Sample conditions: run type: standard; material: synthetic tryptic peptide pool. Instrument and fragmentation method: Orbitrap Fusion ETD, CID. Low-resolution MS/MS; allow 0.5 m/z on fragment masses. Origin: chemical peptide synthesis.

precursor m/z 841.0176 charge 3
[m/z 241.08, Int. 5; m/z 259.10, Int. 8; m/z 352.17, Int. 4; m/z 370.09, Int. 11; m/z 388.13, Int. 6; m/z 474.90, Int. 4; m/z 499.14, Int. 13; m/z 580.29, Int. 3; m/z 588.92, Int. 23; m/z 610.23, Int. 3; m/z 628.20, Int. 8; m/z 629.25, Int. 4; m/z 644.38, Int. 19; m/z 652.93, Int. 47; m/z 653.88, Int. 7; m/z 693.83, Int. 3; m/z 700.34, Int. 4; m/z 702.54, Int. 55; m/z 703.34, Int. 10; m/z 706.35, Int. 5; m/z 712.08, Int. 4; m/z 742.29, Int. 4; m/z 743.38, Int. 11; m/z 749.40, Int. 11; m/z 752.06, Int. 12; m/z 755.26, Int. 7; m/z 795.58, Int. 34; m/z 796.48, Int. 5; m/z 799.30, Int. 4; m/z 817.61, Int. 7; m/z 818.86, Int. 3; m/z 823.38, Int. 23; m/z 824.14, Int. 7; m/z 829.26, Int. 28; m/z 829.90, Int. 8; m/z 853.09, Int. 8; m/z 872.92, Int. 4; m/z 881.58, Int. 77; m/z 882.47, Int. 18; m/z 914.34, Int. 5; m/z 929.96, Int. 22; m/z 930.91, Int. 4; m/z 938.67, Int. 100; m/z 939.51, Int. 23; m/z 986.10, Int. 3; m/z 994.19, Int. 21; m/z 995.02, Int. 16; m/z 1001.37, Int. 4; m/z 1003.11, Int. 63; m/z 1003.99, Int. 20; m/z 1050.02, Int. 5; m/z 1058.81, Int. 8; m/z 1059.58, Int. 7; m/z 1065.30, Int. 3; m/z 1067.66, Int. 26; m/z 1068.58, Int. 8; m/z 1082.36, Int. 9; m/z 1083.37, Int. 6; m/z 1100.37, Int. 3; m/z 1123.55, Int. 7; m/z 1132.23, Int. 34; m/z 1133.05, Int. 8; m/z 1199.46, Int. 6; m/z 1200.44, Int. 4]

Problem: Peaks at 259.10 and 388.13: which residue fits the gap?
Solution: The residue mass of glutamate (E) is 129.04, which matches the gap of 129.03.

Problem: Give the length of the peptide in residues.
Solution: Number of residues: 22.

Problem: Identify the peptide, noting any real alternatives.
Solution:
- EEEEENGDSVVQNNNTSQM(+15.99)SHK: 0.99

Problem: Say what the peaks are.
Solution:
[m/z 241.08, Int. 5 b2-H2O; m/z 259.10, Int. 8 b2; m/z 352.17, Int. 4 ?; m/z 370.09, Int. 11 b3-H2O; m/z 388.13, Int. 6 b3; m/z 474.90, Int. 4 y8 2+; m/z 499.14, Int. 13 b4-H2O; m/z 580.29, Int. 3 ?; m/z 588.92, Int. 23 y10 2+; m/z 610.23, Int. 3 ?; m/z 628.20, Int. 8 b5-H2O or y5-H2O; m/z 629.25, Int. 4 ?; m/z 644.38, Int. 19 ?; m/z 652.93, Int. 47 y11 2+; m/z 653.88, Int. 7 ?; m/z 693.83, Int. 3 ?; m/z 700.34, Int. 4 ?; m/z 702.54, Int. 55 y12 2+; m/z 703.34, Int. 10 ?; m/z 706.35, Int. 5 ?; m/z 712.08, Int. 4 ?; m/z 742.29, Int. 4 b6-H2O; m/z 743.38, Int. 11 ?; m/z 749.40, Int. 11 ?; m/z 752.06, Int. 12 y13 2+; m/z 755.26, Int. 7 ?; m/z 795.58, Int. 34 y14 2+; m/z 796.48, Int. 5 ?; m/z 799.30, Int. 4 b7-H2O; m/z 817.61, Int. 7 ?; m/z 818.86, Int. 3 ?; m/z 823.38, Int. 23 ?; m/z 824.14, Int. 7 ?; m/z 829.26, Int. 28 ?; m/z 829.90, Int. 8 ?; m/z 853.09, Int. 8 y15 2+; m/z 872.92, Int. 4 ?; m/z 881.58, Int. 77 y16 2+; m/z 882.47, Int. 18 ?; m/z 914.34, Int. 5 b8-H2O; m/z 929.96, Int. 22 ?; m/z 930.91, Int. 4 ?; m/z 938.67, Int. 100 y17 2+ or b17 2+; m/z 939.51, Int. 23 ?; m/z 986.10, Int. 3 ?; m/z 994.19, Int. 21 ?; m/z 995.02, Int. 16 ?; m/z 1001.37, Int. 4 b9-H2O; m/z 1003.11, Int. 63 y18 2+; m/z 1003.99, Int. 20 ?; m/z 1050.02, Int. 5 ?; m/z 1058.81, Int. 8 ?; m/z 1059.58, Int. 7 ?; m/z 1065.30, Int. 3 ?; m/z 1067.66, Int. 26 y19 2+; m/z 1068.58, Int. 8 ?; m/z 1082.36, Int. 9 ?; m/z 1083.37, Int. 6 ?; m/z 1100.37, Int. 3 b10-H2O; m/z 1123.55, Int. 7 ?; m/z 1132.23, Int. 34 y20 2+; m/z 1133.05, Int. 8 ?; m/z 1199.46, Int. 6 b11-H2O; m/z 1200.44, Int. 4 b11-H2O 13C]